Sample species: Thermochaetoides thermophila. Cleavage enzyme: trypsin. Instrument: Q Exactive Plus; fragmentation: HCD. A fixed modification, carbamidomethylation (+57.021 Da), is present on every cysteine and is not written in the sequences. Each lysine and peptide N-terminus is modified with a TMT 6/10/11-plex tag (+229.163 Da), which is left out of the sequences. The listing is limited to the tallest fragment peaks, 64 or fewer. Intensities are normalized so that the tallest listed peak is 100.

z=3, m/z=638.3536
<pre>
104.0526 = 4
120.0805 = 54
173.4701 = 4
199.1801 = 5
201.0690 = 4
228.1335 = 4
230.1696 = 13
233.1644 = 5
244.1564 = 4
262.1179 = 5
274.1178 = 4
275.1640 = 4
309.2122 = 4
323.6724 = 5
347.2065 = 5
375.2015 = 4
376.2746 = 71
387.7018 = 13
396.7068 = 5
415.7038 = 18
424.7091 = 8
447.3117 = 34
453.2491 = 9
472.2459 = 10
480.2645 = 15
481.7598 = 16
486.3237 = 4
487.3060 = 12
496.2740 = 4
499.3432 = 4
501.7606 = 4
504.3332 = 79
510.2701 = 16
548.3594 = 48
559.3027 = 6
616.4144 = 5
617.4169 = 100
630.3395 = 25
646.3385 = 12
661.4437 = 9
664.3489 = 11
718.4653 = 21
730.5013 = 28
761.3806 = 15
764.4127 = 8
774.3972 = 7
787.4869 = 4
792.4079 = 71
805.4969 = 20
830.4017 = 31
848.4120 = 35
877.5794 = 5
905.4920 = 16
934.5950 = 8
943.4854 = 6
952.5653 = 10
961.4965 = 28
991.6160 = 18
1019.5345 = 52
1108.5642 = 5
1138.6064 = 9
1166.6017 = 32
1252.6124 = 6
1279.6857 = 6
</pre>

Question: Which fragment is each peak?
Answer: 104.0526 = immonium M | 120.0805 = immonium F | 230.1696 = tag ion | 376.2746 = y1 | 447.3117 = y2 | 548.3594 = y3 | 559.3027 = b4 | 630.3395 = b5 | 661.4437 = y4 | 718.4653 = y5 | 761.3806 = b6 | 787.4869 = y6-H2O | 805.4969 = y6 | 830.4017 = b7-H2O | 848.4120 = b7 | 943.4854 = b8-H2O | 952.5653 = y7 | 961.4965 = b8 | 1108.5642 = b9 | 1252.6124 = b11

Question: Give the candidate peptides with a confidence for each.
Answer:
1. SQGGAMSIFSGLTAK: 99%

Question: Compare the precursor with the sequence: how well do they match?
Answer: m/z calculated: 638.3571. Resulting error: -5.4 ppm.

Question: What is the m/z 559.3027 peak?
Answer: That peak, m/z 559.3027, is b4: the first 4 residues (SQGG), charge 1+.

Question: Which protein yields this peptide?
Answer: Acyl-protein thioesterase 1 (CTHT_0012390, G0S154, Chaetomium thermophilum), residues 127 to 141.